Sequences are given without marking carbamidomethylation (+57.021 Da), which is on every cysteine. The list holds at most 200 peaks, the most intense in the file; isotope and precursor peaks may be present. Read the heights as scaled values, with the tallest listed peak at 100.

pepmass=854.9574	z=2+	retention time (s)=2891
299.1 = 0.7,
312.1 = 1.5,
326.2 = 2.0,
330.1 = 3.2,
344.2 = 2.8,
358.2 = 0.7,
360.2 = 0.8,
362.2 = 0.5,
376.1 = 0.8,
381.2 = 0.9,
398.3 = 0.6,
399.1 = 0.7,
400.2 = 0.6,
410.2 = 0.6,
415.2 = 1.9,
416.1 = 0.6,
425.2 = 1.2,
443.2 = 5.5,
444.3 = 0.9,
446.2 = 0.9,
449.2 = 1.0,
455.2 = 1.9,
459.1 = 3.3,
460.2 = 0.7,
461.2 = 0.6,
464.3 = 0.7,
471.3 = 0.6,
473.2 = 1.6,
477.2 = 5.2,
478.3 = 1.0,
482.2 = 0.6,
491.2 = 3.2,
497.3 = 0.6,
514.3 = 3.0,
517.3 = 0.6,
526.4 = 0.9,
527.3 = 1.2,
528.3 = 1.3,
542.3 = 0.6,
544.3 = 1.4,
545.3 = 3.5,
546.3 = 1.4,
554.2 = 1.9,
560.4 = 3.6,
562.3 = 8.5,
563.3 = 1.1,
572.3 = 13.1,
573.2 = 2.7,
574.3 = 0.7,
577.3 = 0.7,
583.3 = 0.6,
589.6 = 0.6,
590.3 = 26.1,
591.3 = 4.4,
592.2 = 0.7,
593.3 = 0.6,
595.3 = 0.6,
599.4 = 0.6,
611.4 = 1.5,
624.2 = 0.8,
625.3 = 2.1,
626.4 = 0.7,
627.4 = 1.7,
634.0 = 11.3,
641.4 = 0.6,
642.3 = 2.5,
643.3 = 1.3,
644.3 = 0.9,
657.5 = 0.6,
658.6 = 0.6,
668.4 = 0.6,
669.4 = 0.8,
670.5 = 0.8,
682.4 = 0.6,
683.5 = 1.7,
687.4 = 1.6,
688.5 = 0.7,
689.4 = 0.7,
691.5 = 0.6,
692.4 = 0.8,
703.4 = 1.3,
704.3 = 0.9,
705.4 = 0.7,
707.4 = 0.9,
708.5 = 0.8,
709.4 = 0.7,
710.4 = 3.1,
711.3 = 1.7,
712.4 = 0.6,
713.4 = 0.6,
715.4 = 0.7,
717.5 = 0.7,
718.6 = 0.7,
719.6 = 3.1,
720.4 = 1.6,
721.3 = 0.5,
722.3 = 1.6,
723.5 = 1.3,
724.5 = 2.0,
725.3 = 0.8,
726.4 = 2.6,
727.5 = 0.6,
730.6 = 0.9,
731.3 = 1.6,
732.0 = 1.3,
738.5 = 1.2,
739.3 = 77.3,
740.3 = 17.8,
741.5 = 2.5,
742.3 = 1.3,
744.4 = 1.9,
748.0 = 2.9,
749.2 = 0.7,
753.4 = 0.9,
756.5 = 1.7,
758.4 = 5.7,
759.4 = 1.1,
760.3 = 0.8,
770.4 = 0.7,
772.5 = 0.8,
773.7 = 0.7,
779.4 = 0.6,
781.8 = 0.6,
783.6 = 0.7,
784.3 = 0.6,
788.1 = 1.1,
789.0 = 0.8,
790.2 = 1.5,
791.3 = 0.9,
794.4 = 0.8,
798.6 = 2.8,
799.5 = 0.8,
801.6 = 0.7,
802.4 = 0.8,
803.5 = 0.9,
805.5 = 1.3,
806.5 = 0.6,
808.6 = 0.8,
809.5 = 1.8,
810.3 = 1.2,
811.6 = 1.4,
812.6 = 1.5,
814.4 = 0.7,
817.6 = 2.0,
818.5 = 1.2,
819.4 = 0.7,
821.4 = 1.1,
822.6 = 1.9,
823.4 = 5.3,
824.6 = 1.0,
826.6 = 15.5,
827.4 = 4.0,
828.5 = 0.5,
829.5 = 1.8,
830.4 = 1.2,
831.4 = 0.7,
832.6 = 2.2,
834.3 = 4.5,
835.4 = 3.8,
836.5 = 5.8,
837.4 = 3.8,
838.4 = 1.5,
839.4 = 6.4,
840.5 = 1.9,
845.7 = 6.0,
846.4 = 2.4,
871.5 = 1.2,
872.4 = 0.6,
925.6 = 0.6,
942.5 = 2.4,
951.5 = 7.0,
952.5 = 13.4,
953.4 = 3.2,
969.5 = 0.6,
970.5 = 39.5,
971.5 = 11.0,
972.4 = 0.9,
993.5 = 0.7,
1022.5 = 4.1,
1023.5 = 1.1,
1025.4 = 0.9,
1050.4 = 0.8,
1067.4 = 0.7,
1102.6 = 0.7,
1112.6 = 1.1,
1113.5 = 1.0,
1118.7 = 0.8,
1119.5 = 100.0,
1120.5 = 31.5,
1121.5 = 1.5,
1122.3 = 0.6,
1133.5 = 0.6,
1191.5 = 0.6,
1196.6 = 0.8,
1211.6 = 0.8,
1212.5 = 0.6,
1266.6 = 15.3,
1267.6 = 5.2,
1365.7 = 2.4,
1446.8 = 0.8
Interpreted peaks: 1119.5 (y10+), 739.3 (y6+), 970.5 (b9+), 1120.5 (y10+ iso1), 590.3 (b5+), 1266.6 (y11+), 952.5 (b9-H2O+), 572.3 (b5-H2O+), 634.0 (y11++), 971.5 (b9+ iso1), 562.3 (a5+), 951.5 (y8+), 839.4 (b8-H2O+), 758.4 (b7+), 443.2 (b4+), 1267.6 (y11+ iso1), 591.3 (b5+ iso1), 1022.5 (y9+), 560.4 (y10++), 953.4 (b9-H2O+ iso1), 514.3 (y4+), 748.0 (y13++), 798.6 (y14++), 344.2 (b3+), 642.3 (y5+), 1365.7 (y12+), 625.3 (y5-NH3+), 326.2 (b3-H2O+), 840.5 (b8-H2O+ iso1), 643.3 (y5+ iso1), 759.4 (b7+ iso1), 1023.5 (y9+ iso1), 444.3 (b4+ iso1), 626.4 (y5-NH3+ iso1)
Top candidate: ITEVFPAVIPQNHPF, probability 99%
Elemental formula: C82H121N19O21
Calculated mass: 1707.8984 Da
Mass error: +1.1 ppm
Intensity explained: 63%
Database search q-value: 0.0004
Neutral mass: 1707.900 Da
Peptide ends: one end was not made by the enzyme
Residues whose order the peaks leave open: V8-I9, N12-F15

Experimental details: Recorded for this sample: run type: standard; material: synthetic tryptic peptide pool. Data were collected with CID fragmentation on Orbitrap Fusion ETD. Fragments were measured at unit resolution, so match them within 0.5 m/z. Material: synthetic peptides.